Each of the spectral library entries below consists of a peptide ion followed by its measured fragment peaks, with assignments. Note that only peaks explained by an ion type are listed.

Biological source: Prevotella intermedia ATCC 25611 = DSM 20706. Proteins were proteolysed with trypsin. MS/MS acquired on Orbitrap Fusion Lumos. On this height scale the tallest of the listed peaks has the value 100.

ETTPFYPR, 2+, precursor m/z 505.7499
102.0543	6	a(1)
120.0802	9	imm F
136.0751	21	imm Y
175.1184	9	y(1)
203.1022	9	a(2)
213.0867	20	b(2)-18
217.1333	21	internal PF-28
245.1283	8	internal PF
272.1712	28	y(2)
314.1338	11	b(3)-18
340.1808	83	y(5)^2
381.6999	13	y(6)-18^2
390.7049	6	y(6)^2
408.1891	6	internal PFY
435.2341	36	y(3)
582.3021	46	y(4)
679.3556	100	y(5)
780.4019	19	y(6)
Posterior probability: 0.99

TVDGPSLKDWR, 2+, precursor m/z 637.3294
173.1282	77	a(2)
175.1185	8	y(1)
201.1231	20	b(2)
316.1489	5	b(3)
361.1978	100	y(2)
451.2471	7	y(7)^2
476.2241	7	y(3)
479.7579	44	y(8)^2
537.2717	35	y(9)^2
586.8046	13	y(10)^2
604.3181	14	y(4)
628.3214	10	prec-18^2
901.4839	21	y(7)
913.4584	23	b(9)
958.5059	31	y(8)
1073.5316	64	y(9)
Posterior probability: 0.99